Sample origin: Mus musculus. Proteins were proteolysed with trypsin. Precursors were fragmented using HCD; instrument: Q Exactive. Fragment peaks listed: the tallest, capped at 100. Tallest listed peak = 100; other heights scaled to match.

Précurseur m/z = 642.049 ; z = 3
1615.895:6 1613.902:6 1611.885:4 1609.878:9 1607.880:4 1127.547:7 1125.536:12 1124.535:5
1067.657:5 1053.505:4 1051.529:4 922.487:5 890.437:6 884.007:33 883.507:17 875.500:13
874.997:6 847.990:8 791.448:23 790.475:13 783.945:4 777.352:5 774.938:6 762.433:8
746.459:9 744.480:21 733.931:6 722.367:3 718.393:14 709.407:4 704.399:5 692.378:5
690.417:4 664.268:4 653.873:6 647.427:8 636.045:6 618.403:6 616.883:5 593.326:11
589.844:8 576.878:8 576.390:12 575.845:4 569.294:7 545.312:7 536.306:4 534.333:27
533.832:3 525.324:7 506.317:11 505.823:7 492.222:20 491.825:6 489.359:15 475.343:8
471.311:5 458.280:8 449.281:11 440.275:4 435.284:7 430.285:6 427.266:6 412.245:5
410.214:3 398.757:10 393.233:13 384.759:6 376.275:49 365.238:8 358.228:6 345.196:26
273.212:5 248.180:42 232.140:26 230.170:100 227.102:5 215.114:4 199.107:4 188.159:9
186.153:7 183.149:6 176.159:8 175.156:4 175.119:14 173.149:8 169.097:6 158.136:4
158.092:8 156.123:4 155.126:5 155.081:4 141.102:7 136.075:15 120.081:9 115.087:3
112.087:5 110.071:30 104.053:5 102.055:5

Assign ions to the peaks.
376.275: y1 +K(tmt), 489.359: y2 +L, 618.403: y3 +E, 746.459: y4 +Q, 875.500: y5 +E, 616.883: y6^2 +K(tmt), 690.417: y7^2 +F, 733.931: y8^2 +S, 790.475: y9^2 +L, 345.196: b1 +(tmt)-D, 458.280: b2 +L, 545.312: b3 +S, 692.378: b4 +F, 525.324: b5^2 +K(tmt), 589.844: b6^2 +E, 653.873: b7^2 +Q, 718.393: b8^2 +E, 774.938: b9^2 +L, 440.275: b2-18, 430.285: a2, 636.045: precursor-18^3, 762.433: int. FK(tmt)EQ, 102.055: E immonium, 120.081: F immonium, 230.170: tag ion

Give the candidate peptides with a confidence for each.
(tmt)-DLSFK(tmt)EQELK(tmt) [99%]
Probably mixed in: (tmt)-YLLGDMEGR (2+, m/z 641.84): 175.119: y1, 232.140: y2, 492.222: y4, 506.317: b2, 664.268: y6, 777.352: y7, 791.448: b5, 890.437: y8, 922.487: b6, 1051.529: b7